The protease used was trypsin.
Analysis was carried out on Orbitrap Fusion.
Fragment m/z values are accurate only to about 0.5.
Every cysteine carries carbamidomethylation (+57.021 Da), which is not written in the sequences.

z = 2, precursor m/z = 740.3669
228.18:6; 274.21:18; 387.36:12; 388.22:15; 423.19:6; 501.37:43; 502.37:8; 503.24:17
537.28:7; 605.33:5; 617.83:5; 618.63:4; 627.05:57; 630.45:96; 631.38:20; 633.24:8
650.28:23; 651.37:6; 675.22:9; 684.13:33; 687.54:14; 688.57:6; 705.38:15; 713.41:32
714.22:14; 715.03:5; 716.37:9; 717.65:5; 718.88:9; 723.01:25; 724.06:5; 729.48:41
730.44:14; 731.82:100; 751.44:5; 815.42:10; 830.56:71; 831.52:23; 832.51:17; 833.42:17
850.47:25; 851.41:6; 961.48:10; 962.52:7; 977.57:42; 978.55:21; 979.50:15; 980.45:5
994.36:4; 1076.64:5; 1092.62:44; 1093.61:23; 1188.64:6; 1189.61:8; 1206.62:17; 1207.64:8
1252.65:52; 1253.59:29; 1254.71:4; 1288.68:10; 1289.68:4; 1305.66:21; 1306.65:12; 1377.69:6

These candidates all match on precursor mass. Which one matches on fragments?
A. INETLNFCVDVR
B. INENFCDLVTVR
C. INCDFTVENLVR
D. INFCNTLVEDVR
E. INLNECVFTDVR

Selected: C, INCDFTVENLVR. For the b and y ions, the match counts are 8 for A, 8 for B, 20 for C, 10 for D and 7 for E.

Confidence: 99%
Fragment annotation: 731.82: parent-H2O^2+; 630.45: y5; 830.56: y7; 627.05: y10^2+; 1252.65: y10; 1092.62: y9; 501.37: y4; 977.57: y8; 729.48: y6; 684.13: y11^2+; 1253.59: y10 13C; 850.47: b7; 831.52: y7 13C; 650.28: b5; 1093.61: y9 13C; 978.55: y8 13C; 1305.66: b11; 631.38: y5 13C; 274.21: y2; 503.24: b4; 1206.62: b10; 388.22: b3; 979.50: b8; 730.44: y6 13C; 1306.65: b11 13C; 387.36: y3; 1288.68: b11-NH3; 961.48: b8-H2O; 1207.64: b10 13C; 502.37: y4 13C; 1189.61: b10-NH3; 633.24: b5-NH3; 851.41: b7 13C; 228.18: b2; 1188.64: b10-H2O; 651.37: b5 13C; 617.83: y10-H2O^2+; 751.44: b6; 980.45: b8 13C; 1289.68: b11-NH3 13C